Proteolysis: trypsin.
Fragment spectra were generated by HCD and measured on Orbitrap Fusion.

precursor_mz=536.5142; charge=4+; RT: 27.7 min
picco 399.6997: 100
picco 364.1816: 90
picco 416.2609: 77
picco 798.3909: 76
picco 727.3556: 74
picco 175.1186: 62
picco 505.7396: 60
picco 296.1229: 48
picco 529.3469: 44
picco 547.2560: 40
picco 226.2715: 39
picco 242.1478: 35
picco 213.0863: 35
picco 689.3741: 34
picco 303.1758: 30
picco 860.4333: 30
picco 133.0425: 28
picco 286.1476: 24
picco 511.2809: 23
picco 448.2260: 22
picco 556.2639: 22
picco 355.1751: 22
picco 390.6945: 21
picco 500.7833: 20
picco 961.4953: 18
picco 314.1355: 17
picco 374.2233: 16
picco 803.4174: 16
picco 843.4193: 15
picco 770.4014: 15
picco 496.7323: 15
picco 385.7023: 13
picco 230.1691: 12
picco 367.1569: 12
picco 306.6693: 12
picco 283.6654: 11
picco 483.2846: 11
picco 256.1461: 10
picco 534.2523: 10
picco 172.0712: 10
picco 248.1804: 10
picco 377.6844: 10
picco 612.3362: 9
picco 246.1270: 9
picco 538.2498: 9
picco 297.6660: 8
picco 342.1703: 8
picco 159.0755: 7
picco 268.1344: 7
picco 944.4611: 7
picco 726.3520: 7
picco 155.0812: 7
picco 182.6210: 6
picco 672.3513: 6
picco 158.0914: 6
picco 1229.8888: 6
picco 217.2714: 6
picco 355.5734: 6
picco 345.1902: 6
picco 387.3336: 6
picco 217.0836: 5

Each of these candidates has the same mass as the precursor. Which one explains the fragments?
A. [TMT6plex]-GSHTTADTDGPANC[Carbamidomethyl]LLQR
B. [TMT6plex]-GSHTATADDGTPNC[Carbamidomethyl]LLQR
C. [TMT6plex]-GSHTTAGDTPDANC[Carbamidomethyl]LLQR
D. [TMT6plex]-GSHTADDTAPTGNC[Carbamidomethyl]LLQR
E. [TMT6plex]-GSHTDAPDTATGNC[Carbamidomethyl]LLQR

Final answer: E, [TMT6plex]-GSHTDAPDTATGNC[Carbamidomethyl]LLQR. b and y ions matched to peaks: 12 for A, 12 for B, 12 for C, 16 for D and 20 for E.

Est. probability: 99%
Marked peaks: 175.1186: y1, 303.1758: y2, 416.2609: y3, 529.3469: y4, 689.3741: y5, 345.1902: y5++, 803.4174: y6, 860.4333: y7, 961.4953: y8, 374.2233: b2, 511.2809: b3, 256.1461: b3++, 306.6693: b4++, 727.3556: b5, 364.1816: b5++, 798.3909: b6, 399.6997: b6++, 448.2260: b7++, 505.7396: b8++, 556.2639: b9++, 158.0914: y1-NH3, 286.1476: y2-NH3, 672.3513: y5-NH3, 843.4193: y7-NH3, 944.4611: y8-NH3, 297.6660: b4-H2O++, 355.1751: b5-H2O++, 390.6945: b6-H2O++, 496.7323: b8-H2O++, 547.2560: b9-H2O++, 483.2846: a3, 770.4014: a6, 159.0755: int. TG, 172.0712: int. GN, 213.0863: int. PD, 217.0836: int. TD, 242.1478: int. LQ, 296.1229: int. PDT-H2O, 314.1355: int. PDT, 133.0425: imm C(cam), 230.1691: cleaved tag